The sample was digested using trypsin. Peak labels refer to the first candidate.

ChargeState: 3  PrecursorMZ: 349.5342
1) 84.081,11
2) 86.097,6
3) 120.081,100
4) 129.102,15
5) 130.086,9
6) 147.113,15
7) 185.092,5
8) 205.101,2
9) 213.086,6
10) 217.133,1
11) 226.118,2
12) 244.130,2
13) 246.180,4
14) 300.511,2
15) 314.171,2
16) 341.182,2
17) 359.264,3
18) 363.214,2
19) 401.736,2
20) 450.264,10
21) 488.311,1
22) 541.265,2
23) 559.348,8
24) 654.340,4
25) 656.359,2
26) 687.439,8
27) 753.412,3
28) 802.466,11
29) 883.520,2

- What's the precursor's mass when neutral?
  The value is 1045.581 Da, the product of (m/z − 1.00728) and 3.

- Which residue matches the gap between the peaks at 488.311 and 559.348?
  The residue matching the gap of 71.037 is alanine (A), residue mass 71.037.

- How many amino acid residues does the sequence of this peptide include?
  Its length is 9 residues.

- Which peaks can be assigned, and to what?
  - y1, 147.113
- y2, 246.180
- y3, 359.264
- y4, 488.311
- y5, 559.348
- y6, 687.439
- y7, 802.466
- y7 2+, 401.736
- y8 2+, 450.264
- y8 3+, 300.511
- y1-H2O, 129.102
- y1-NH3, 130.086
- a2, 217.133
- internal PD-CO, 185.092
- internal PD, 213.086
- internal DK, 244.130
- internal AEL, 314.171
- internal PDK, 341.182
- internal PDKAE, 541.265
- internal PDKAEL, 654.340
- imm(K-NH3), 84.081
- imm(L/I), 86.097
- imm(F), 120.081

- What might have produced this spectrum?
  FPDKAELVK
Certainty: firm, 99%